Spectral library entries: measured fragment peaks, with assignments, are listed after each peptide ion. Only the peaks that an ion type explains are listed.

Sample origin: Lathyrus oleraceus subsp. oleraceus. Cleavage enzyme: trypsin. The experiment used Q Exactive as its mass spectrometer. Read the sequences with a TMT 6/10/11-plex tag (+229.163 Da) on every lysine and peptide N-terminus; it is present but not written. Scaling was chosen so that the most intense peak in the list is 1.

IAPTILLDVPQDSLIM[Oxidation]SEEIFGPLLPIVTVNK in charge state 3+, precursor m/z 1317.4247
183.149 (0.184) (int. PL-CO)
211.144 (0.263) (int. PL)
226.119 (0.138) (int. PQ)
230.170 (0.490) (whole tag)
268.165 (0.075) (int. GPL)
310.213 (0.087) (int. PIV)
315.259 (0.111) (a(1))
341.146 (0.222) (int. PQD)
343.255 (0.144) (b(1))
376.275 (0.107) (y(1))
414.291 (0.385) (b(2))
428.177 (0.116) (int. PQDS)
490.319 (0.299) (y(2))
589.387 (0.114) (y(3))
612.391 (0.152) (b(4))
690.434 (0.205) (y(4))
725.477 (0.372) (b(5))
789.504 (0.198) (y(5))
838.557 (0.389) (b(6))
951.647 (0.130) (b(7))
999.641 (0.601) (y(7))
1066.673 (1.000) (b(8))
1165.740 (0.525) (b(9))
1322.866 (0.087) (y(10))
1379.891 (0.083) (y(11))
Confidence: 99%